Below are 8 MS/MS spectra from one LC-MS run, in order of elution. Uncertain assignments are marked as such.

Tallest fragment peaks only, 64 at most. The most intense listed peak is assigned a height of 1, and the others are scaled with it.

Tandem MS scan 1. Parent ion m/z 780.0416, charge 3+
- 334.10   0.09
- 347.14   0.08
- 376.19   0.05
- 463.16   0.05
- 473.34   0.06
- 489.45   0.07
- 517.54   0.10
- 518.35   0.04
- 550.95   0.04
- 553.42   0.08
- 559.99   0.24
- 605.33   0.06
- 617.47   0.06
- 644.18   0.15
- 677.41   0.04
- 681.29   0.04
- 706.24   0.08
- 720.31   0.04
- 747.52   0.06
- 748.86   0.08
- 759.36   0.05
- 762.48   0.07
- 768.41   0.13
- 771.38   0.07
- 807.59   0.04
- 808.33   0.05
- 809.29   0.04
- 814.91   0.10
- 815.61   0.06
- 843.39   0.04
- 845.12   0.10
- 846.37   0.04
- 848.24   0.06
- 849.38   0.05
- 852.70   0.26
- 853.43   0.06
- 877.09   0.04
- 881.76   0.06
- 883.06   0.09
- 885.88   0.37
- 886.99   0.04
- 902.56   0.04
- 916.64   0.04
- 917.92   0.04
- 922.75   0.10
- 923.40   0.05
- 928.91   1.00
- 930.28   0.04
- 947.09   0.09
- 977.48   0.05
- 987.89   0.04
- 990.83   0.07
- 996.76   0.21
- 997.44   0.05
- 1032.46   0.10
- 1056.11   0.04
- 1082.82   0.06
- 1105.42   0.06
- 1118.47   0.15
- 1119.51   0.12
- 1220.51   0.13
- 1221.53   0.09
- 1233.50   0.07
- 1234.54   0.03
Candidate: (tmt)-DFLN(deam)QEGADPDSIEMVATR (prob. 0.90); or (tmt)-DFLNQ(deam)EGADPDSIEMVATR (prob. 0.10)
Positional isomers that this scan does not fully resolve.
Elemental formula: C96[13C]4H157N24[15N]O37S
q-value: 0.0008
Residues whose order the peaks leave open: F2-L3, G7-A8, P10-I13, E14-M15, T18-R19
Fragment ions for the leading candidate: 559.99: y10(2+), 996.76: b16(2+), 1118.47: y10, 1220.51: b9, 1119.51: y10 iso1, 1032.46: b17(2+), 947.09: b15(2+), 1221.53: b9 iso1, 706.24: y6, 347.14: y3, 1233.50: y11, 617.47: y11(2+), 605.33: b3, 1105.42: b8, 848.24: b5, 977.48: b6, 997.44: y18(2+), 720.31: b4, 681.29: y13(2+), 1234.54: y11 iso1

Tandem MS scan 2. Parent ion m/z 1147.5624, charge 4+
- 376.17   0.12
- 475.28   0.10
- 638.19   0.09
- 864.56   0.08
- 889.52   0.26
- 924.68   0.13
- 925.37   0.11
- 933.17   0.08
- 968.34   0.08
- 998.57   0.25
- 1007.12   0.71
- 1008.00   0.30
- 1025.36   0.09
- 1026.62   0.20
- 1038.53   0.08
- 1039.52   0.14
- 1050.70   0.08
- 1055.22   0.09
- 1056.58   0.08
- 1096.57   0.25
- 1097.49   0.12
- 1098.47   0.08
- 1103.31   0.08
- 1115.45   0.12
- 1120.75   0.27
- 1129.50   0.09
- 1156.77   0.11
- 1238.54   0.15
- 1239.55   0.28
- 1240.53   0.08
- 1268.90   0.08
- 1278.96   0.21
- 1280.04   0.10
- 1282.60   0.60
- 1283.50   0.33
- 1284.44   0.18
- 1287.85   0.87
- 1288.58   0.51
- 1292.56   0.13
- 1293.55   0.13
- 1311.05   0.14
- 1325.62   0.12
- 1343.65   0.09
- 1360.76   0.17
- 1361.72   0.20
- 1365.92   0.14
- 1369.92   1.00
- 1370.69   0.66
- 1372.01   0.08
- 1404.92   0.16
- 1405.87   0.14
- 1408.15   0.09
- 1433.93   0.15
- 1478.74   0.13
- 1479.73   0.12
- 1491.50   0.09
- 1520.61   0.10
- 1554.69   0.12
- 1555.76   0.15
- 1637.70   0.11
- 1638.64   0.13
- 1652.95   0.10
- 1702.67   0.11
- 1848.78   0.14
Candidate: (tmt)-QPPGSEEAAGEPVQN(deam)GAPEEEQLPPESSYSLLAENSYVK(tmt) (prob. 0.55); or (tmt)-Q(deam)PPGSEEAAGEPVQNGAPEEEQLPPESSYSLLAENSYVK(tmt) (prob. 0.20); or (tmt)-QPPGSEEAAGEPVQ(deam)NGAPEEEQLPPESSYSLLAENSYVK(tmt) (prob. 0.05)
Positional isomers that this scan does not fully resolve.
Fragment ions for the leading candidate: 1369.92: y22(2+), 1287.85: b23(2+), 1007.12: y16(2+), 1282.60: b11, 1283.50: b11 iso1, 1096.57: b9, 1361.72: b12-H2O, 1360.76: y22-H2O(2+), 1433.93: y24(2+), 1555.76: y26(2+), 1039.52: y7, 1478.74: b13, 1479.73: b13 iso1, 376.17: y1, 1097.49: b9 iso1, 475.28: y2, 1652.95: b30-H2O(2+), 638.19: y3, 1491.50: y25(2+), 1025.36: b8, 968.34: y6, 1103.31: b20(2+), 1038.53: b19(2+)

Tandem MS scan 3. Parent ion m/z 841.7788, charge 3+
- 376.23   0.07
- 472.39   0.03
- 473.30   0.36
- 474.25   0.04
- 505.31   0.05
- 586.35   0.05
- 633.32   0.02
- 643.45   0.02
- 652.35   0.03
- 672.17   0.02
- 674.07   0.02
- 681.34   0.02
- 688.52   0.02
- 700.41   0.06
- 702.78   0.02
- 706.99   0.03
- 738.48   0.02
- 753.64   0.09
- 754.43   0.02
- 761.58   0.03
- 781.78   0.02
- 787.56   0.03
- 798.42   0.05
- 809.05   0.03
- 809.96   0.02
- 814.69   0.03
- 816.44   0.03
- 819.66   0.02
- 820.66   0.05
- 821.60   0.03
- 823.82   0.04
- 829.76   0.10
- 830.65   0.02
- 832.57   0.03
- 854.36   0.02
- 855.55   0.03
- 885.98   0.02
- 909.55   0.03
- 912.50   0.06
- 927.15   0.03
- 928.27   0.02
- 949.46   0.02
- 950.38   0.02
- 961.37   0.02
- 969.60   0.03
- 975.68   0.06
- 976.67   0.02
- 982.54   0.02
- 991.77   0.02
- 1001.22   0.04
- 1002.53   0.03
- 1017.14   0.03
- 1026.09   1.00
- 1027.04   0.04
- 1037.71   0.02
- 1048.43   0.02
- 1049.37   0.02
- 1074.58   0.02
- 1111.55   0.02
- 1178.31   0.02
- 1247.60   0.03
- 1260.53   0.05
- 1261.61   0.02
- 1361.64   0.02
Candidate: (tmt)-EITQDTN(deam)DITYADLNLPK(tmt) (prob. 0.85); or (tmt)-EITQ(deam)DTNDITYADLNLPK(tmt) (prob. 0.05)
Positional isomers that this scan does not fully resolve.
Elemental formula: C105[13C]8H181N23[15N]2O39
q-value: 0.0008
Residues whose order the peaks leave open: E1-I2, T3-D5, T6-I9, Y11-L14
Fragment ions for the leading candidate: 1026.09: b16(2+), 473.30: y2, 753.64: b11-H2O(2+), 376.23: y1, 700.41: y4, 1260.53: b9, 586.35: y3, 474.25: y2 iso1, 816.44: b5, 472.39: b2, 681.34: b10(2+), 1261.61: b9 iso1, 1361.64: b10

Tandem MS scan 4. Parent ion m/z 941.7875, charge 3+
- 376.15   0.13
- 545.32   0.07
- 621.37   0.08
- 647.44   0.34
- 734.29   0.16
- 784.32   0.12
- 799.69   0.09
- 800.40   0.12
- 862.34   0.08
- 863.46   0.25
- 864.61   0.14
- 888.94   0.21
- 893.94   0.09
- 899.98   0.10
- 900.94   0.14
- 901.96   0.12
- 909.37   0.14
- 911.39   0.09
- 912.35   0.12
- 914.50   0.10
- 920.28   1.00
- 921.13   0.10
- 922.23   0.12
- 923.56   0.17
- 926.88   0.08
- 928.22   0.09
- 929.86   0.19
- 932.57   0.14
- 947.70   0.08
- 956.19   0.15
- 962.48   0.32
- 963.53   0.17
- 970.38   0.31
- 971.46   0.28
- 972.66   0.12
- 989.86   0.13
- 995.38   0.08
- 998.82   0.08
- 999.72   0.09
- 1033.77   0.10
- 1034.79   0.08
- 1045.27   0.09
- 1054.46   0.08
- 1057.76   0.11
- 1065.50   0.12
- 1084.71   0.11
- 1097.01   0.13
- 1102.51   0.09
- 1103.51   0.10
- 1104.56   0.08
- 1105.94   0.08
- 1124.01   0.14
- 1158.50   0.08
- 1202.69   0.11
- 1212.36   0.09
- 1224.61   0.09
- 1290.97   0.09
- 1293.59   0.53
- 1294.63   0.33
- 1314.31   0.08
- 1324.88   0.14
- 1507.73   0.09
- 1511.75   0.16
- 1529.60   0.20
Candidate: (tmt)-DYIIEVM(ox)DSSMPLIGEHVEEDR with an M+1 precursor (prob. 0.98)
Elemental formula: C118[13C]4H193N28[15N]O43S2
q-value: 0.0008
Residues whose order the peaks leave open: D1-Y2, M7-D8, S10-M11, P12-I14, G15-E16, H17-E19, E20-D21
Fragment ions: 1293.59: y11, 647.44: y11(2+), 1294.63: y11 iso1, 962.48: b6, 970.38: y8, 863.46: b5, 1529.60: b11, 963.53: b6 iso1, 734.29: b4, 1511.75: y13, 1324.88: b21(2+), 864.61: b5 iso1, 1065.50: y9-H2O, 784.32: y6, 1202.69: b19(2+), 1224.61: b8, 799.69: y14(2+), 1045.27: y18(2+), 1158.50: y20(2+), 926.88: b14(2+), 621.37: b3

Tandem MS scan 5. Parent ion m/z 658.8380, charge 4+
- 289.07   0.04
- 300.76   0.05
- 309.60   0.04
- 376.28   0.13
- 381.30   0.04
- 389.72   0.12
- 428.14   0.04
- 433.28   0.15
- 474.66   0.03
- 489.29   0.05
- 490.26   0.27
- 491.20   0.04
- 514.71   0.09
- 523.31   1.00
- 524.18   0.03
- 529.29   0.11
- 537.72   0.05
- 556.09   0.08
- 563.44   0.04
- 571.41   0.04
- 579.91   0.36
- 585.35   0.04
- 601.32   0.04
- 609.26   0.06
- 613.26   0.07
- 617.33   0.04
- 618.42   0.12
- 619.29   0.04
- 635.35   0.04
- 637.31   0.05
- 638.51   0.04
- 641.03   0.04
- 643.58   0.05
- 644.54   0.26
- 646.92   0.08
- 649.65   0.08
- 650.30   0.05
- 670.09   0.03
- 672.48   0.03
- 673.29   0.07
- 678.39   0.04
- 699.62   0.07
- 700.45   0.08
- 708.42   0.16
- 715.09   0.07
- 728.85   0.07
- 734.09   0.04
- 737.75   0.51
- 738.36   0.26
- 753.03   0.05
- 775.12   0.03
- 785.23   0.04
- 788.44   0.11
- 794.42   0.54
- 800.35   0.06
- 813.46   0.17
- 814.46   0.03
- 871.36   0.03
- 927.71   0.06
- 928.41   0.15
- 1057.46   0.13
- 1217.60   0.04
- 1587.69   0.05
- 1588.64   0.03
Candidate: (tmt)-ILEDIDEC(cam)QELPGLC(cam)QGGK(tmt) (prob. 0.99)
Elemental formula: C106[13C]8H188N26[15N]2O38S2
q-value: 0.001
Termini: one end was not made by the enzyme
Residues whose order the peaks leave open: I1-E3, P12-G13
Fragment ions: 523.31: y8(2+), 794.42: b11(2+), 737.75: b10(2+), 579.91: y9(2+), 490.26: y3, 644.54: y10(2+), 813.46: b5, 708.42: y11(2+), 928.41: b6, 433.28: y2, 376.28: y1, 1057.46: b7, 618.42: y4, 389.72: y5(2+), 529.29: b7(2+), 788.44: y12(2+), 700.45: b4, 673.29: b9(2+), 728.85: b10-H2O(2+), 1587.69: b11, 491.20: y3 iso1, 601.32: y4-NH3, 1217.60: b8, 585.35: b3, 619.29: y4 iso1, 871.36: b13(2+), 814.46: b5 iso1, 1588.64: b11 iso1

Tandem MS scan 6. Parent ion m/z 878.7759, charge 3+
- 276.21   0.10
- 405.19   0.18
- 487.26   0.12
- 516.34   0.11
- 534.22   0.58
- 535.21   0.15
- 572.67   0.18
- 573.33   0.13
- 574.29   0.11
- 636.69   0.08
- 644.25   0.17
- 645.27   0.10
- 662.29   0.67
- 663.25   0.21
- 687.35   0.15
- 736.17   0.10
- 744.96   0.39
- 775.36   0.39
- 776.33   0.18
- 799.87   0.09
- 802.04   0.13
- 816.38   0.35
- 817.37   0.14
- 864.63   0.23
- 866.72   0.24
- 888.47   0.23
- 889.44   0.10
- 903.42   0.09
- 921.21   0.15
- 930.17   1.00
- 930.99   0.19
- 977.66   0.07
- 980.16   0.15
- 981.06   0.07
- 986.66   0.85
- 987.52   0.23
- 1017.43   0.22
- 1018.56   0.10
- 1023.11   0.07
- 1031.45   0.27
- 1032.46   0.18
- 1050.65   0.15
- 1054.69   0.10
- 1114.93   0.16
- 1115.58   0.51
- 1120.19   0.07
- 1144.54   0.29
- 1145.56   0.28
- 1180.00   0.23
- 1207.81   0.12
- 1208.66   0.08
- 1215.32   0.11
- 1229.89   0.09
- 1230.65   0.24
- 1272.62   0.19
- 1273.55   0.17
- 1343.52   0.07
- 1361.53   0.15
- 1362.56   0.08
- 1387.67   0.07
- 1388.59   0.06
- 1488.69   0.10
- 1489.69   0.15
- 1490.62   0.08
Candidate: (tmt)-DAASLESQLQDTQELLQEETR with an M+1 precursor (prob. 0.90)
Elemental formula: C106[13C]4H182N29[15N]O44
Residues whose order the peaks leave open: D1-A3, S4-L5, T20-R21
Fragment ions: 930.17: b15(2+), 986.66: b16(2+), 662.29: y5, 534.22: y4, 775.36: y6, 744.96: b12(2+), 816.38: b6, 1144.54: b9, 1145.56: y9, 1031.45: b8, 888.47: y7, 864.63: b14-H2O(2+), 1017.43: y8, 663.25: y5 iso1, 1272.62: b10, 776.33: y6 iso1, 405.19: y3, 1032.46: b8 iso1, 1273.55: b10 iso1, 644.25: y5-H2O, 1114.93: b18(2+), 535.21: y4 iso1, 687.35: b5, 1050.65: b17(2+), 1361.53: y11, 1489.69: y12, 817.37: b6 iso1, 802.04: y13(2+), 487.26: b3, 276.21: y2, 1018.56: y8 iso1, 1488.69: b12, 889.44: y7 iso1, 903.42: b7, 799.87: b13-H2O(2+), 1362.56: y11 iso1, 1490.62: y12 iso1, 636.69: b10(2+), 977.66: b16-H2O(2+), 1343.52: y11-H2O, 1387.67: b11, 1388.59: b11 iso1

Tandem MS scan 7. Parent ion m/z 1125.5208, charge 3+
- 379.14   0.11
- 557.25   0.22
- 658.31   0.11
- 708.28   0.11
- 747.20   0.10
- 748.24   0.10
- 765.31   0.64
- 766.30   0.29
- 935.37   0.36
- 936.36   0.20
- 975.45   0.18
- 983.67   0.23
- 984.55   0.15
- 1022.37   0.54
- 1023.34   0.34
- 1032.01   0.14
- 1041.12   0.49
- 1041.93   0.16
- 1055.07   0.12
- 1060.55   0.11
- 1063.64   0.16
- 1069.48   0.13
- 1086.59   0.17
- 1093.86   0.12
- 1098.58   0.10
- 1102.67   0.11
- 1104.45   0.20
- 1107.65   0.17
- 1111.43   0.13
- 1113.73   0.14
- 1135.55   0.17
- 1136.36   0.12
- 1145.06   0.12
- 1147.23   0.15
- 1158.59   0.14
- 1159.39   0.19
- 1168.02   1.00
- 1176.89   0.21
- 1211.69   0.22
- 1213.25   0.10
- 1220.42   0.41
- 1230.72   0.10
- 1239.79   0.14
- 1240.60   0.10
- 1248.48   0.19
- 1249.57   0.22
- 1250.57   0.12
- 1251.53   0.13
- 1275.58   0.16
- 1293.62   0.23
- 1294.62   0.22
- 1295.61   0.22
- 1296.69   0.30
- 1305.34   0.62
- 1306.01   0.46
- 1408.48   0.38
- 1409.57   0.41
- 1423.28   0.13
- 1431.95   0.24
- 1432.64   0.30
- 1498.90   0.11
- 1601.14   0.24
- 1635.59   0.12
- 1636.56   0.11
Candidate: (tmt)-EVVTSEDGSDC(cam)PEAM(ox)DLGTLSGIGTLDGFR with an M+1 precursor (prob. 0.30)
Fragment ions: 765.31: y7, 1305.34: b23(2+), 1022.37: y10, 1041.12: b17(2+), 1306.01: y25-H2O(2+), 1409.57: y27(2+), 1220.42: b21(2+), 1408.48: b11, 935.37: y9, 1023.34: y10 iso1, 766.30: y7 iso1, 983.67: y19(2+), 1293.62: y13, 1294.62: y13 iso1, 557.25: b3, 1176.89: b20(2+), 936.36: y9 iso1, 1248.48: b10 or b22(2+), 975.45: b16-H2O(2+), 1135.55: y11, 1275.58: y13-H2O, 1063.64: y20(2+), 1032.01: b17-H2O(2+), 1069.48: b18(2+), 1136.36: y11 iso1, 1060.55: b18-H2O(2+), 708.28: y6, 658.31: b4, 379.14: y3, 748.24: y7-NH3

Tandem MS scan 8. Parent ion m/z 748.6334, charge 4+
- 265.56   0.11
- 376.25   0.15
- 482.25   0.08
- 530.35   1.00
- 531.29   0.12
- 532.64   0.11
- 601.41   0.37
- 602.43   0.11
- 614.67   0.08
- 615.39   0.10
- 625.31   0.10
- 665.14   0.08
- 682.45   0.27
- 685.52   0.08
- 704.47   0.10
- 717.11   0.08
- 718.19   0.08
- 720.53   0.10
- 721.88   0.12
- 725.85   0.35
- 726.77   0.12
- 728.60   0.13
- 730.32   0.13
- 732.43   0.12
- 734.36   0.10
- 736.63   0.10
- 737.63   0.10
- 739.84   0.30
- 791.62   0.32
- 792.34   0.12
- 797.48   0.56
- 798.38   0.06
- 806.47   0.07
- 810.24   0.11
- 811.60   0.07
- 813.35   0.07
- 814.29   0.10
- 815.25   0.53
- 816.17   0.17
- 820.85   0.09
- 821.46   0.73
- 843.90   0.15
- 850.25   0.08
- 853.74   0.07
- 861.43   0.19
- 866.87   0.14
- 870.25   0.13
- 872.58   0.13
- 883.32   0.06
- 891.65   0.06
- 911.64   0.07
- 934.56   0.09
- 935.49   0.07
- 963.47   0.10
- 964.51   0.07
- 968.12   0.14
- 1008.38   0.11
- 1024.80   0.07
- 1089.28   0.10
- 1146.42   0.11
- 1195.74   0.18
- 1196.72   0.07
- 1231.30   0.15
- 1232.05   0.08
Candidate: (tmt)-EEM(ox)SQLTGQNSGDVNVEINVAPGK(tmt) with an M+1 precursor (prob. 0.50); or (tmt)-EEM(ox)SQLTGQNSGDVNVEIN(deam)VAPGK(tmt) (prob. 0.30); or (tmt)-EEM(ox)SQLTGQNSGDVN(deam)VEINVAPGK(tmt) (prob. 0.10)
Fragment ions for the leading candidate: 530.35: y3, 601.41: y4, 725.85: b11(2+), 682.45: y5-H2O or b10(2+), 861.43: b14(2+), 1195.74: b20(2+), 1231.30: b21(2+), 376.25: y1, 968.12: b16(2+), 531.29: y3 iso1, 1146.42: b19(2+), 602.43: y4 iso1, 963.47: b6, 1089.28: b18(2+), 814.29: y6 or y14(2+), 850.25: b5, 482.25: b6(2+), 964.51: b6 iso1

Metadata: The sample derives from Homo sapiens. Brain capillaries lysed in DDM buffer, sonicated, reduced/alkylated, TCA-precipitated, LysC/trypsin digested, TMT 10-plex labelled, pooled, high-pH reversed-phase fractionated into 8 fractions; LC-MS2/MS3 on Orbitrap Fusion. Digestion enzyme: trypsin. The mass spectrometer used was Orbitrap Fusion, with CID as the fragmentation method. The fragment scans are low resolution (about ±0.5 m/z).